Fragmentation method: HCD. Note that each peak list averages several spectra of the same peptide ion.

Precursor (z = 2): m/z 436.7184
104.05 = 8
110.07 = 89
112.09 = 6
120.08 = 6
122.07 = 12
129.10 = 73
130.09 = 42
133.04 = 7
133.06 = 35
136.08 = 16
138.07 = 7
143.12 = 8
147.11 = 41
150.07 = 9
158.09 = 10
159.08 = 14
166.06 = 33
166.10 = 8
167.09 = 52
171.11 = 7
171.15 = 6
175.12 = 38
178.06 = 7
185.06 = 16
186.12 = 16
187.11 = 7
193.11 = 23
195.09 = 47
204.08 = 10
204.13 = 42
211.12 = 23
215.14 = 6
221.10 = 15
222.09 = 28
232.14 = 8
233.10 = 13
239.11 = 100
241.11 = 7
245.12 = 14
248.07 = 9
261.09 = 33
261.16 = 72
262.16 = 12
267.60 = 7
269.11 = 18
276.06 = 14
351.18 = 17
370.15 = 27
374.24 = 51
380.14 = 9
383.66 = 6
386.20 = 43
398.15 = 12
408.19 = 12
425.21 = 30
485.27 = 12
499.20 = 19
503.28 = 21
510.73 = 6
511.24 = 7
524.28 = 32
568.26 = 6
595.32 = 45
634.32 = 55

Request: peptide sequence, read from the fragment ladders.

Neutral mass 871.422 Da (precursor m/z 436.7184, 2+).

y series (read from the C-terminus; start 19.018, water plus a proton):
y1 147.11: +128.09 = K
y2 204.13: +57.02 = G
y3 261.16: +57.03 = G
y4 374.24: +113.08 = L/I
y5 503.28: +129.04 = E
y6 634.32: +131.04 = M
Mass difference, last y ion to MH+: 238.11 = a gap (could be H + T, in either order)

b ladder, read from the N-terminal end, beginning with a proton (1.007):
b2 239.11: +238.10 = a gap (could be H + T, in either order)
b3 370.15: +131.04 = M
b4 499.20: +129.05 = E

From these steps alone: [238.10 Da]MELGGK. Each L may be isoleucine.

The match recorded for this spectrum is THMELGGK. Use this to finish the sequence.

238.10: TH, 238.107 by calculation
Calculated mass 871.422 Da; observed 871.422 Da.

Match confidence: high
Fragment annotation: [(104.05, "imm M"), (110.07, "imm H"), (129.10, "y1-H2O"), (130.09, "y1-NH3"), (143.12, "internal LG-CO"), (147.11, "y1"), (171.11, "internal LG"), (186.12, "y2-H2O"), (187.11, "y2-NH3"), (204.13, "y2"), (211.12, "a2"), (221.10, "b2-H2O"), (233.10, "internal ME-CO"), (239.11, "b2"), (241.11, "internal HM-CO"), (261.09, "internal ME"), (261.16, "y3"), (262.16, "y3 isotope"), (269.11, "internal HM"), (370.15, "b3"), (374.24, "y4"), (380.14, "internal HME-H2O"), (386.20, "y7^2+"), (398.15, "internal HME"), (485.27, "y5-H2O"), (499.20, "b4"), (503.28, "y5"), (511.24, "internal HMEL"), (634.32, "y6")]